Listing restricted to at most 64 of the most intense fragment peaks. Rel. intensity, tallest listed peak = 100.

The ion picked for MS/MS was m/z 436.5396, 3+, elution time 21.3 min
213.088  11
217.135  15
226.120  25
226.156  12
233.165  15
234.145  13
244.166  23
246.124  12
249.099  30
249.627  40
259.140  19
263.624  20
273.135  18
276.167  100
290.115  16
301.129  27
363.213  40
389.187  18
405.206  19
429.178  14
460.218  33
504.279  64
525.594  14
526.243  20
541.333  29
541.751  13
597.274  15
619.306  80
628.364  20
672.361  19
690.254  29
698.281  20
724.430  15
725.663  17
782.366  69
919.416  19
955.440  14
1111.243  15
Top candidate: PQYHYDVETR [0.99]
Modifications: none
Calculated mass: 1306.5942 Da
Precursor mass error: +2.1 ppm
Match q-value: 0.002
Peptide ends: one end was not made by the enzyme
Interpreted peaks: b2 226.120, y2-NH3 259.140, b4²⁺ 263.624, internal YH-CO 273.135, y2 276.167, internal YH 301.129, b3 389.187, y3 405.206, y7²⁺ 460.218, y4 504.279, b4 526.243, y8²⁺ 541.751, y9-NH3²⁺ 597.274, y5 619.306, y6 782.366, y7 919.416

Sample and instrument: Taxonomy: Galleria mellonella. Experimental condition: material: saliva; time: larva; medium: beeswax. The peptides come from proteins digested with trypsin. The mass spectrometer used for acquisition was Q Exactive HF.